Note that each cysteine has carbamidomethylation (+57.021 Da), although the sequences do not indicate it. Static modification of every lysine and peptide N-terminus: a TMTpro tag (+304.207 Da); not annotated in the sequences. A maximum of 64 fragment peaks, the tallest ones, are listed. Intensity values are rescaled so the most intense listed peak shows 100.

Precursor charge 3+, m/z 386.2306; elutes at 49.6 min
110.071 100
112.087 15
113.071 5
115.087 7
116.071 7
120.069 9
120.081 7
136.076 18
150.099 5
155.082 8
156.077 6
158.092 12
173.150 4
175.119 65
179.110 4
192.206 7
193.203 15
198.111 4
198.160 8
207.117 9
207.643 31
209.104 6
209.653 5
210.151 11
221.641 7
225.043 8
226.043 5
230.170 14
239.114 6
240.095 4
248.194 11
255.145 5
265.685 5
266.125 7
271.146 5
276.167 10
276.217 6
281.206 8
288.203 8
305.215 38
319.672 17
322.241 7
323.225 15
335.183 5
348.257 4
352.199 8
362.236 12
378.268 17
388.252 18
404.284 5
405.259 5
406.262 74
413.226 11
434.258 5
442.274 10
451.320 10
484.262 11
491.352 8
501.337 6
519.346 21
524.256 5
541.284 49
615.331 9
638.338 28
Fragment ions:
immonium H 110.071
b1+ 406.262
y1+ 175.119
y5+ 541.284
whole tag 305.215
y6+ 638.338
b2+ 519.346
a1+ 378.268
y6++ 319.672
immonium R-NH3 112.087
y1-NH3+ 158.092
y3+ 413.226
y4+ 484.262
y2+ 276.167
y3++ 207.117
a2+ 491.352
internal-PG 155.082
internal-GAH 266.125
internal-AH 209.104
internal-HT 239.114
b2-H2O+ 501.337
y5-NH3+ 524.256
y5++ 271.146
y3-H2O++ 198.111
Candidate peptides:
#1 TLPGAHTR (confidence 0.99)
Modified residues: only the fixed ones
Formula: C44[13C]7H86N14[15N]2O14
Error: +1.3 ppm
Share of listed intensity explained: 61%
Bond coverage: 7 of 7
Protein: Collagen alpha-6(VI) chain (COL6A6, A6NMZ7)
Organism: Homo sapiens
Measured neutral mass: 1155.670 Da
Order taken from the database: none

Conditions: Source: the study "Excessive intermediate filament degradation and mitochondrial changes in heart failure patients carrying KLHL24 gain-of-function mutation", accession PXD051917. Biological source: Homo sapiens. The peptides result from digestion with trypsin. Instrument = Orbitrap Exploris 480; fragmentation = HCD.